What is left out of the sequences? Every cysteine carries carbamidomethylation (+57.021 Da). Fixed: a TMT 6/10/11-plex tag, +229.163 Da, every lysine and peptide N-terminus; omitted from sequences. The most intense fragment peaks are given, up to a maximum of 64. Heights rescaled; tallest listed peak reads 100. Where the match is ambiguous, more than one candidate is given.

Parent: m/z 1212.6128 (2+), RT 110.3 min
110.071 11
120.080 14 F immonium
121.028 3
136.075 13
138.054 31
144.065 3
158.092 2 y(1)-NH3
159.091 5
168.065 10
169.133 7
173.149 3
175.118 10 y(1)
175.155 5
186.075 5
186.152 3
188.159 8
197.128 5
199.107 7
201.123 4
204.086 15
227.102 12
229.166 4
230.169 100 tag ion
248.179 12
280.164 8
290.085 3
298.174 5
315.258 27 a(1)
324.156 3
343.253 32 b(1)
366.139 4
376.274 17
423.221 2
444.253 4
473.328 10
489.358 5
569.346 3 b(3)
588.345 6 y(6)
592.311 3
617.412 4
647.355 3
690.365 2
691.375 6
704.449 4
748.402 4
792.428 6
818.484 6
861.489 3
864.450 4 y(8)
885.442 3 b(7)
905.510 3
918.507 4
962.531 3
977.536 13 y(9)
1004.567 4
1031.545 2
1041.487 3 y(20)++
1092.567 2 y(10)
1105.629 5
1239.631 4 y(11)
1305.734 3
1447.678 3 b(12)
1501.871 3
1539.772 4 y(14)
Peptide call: IPESGGDNSVFDIFELTGAAR
Reliability: fairly high
Other contenders: none
Formula: C104[13C]4H167N26[15N]O36
Precursor mass error: -2.5 ppm
Intensity explained: 43%
Bonds covered: 9 of 20
Order not shown by the fragments: P2-E3, S4-D7, N8-V10, F14-E15, L16-A20

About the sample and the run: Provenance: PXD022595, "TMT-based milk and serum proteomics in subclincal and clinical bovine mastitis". The biological material was derived from Bos taurus. BCA protein assay; 35 µg protein reduced (DTT), alkylated (IAA), acetone-precipitated, trypsin-digested; TMT sixplex labelling with pooled internal standard; DDA LC-MS/MS on Q Exactive. Experimental condition: material: serum. Protease: trypsin. Spectrometer: Q Exactive.